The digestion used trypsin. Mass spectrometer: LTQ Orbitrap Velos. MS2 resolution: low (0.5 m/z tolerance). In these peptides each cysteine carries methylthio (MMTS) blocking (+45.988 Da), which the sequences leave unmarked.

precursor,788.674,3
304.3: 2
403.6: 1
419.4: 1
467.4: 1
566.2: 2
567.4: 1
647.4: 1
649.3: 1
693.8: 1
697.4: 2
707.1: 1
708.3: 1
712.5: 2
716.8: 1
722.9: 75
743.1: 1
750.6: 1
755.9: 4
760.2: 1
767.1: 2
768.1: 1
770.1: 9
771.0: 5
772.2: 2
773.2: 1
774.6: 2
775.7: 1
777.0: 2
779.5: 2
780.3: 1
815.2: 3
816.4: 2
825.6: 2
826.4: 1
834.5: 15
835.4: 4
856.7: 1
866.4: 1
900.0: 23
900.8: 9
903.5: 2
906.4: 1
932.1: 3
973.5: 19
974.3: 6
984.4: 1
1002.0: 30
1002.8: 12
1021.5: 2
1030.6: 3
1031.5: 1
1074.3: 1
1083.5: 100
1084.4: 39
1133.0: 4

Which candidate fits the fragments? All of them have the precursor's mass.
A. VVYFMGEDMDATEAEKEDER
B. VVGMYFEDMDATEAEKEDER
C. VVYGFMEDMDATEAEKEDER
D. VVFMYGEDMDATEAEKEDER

C, which is VVYGFMEDMDATEAEKEDER. Number of matched b and y ions: 13 for A, 12 for B, 15 for C and 12 for D.

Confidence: 0.99
Fragment annotation:
* 697.4 = b6
* 722.9 = y18(3+)
* 755.9 = y19(3+)
* 770.1 = y13(2+)
* 834.5 = y14(2+)
* 900.0 = y15(2+) or b16-H2O(2+)
* 973.5 = y16(2+) or b17(2+)
* 1002.0 = y17(2+)
* 1083.5 = y18(2+)
* 1133.0 = y19(2+)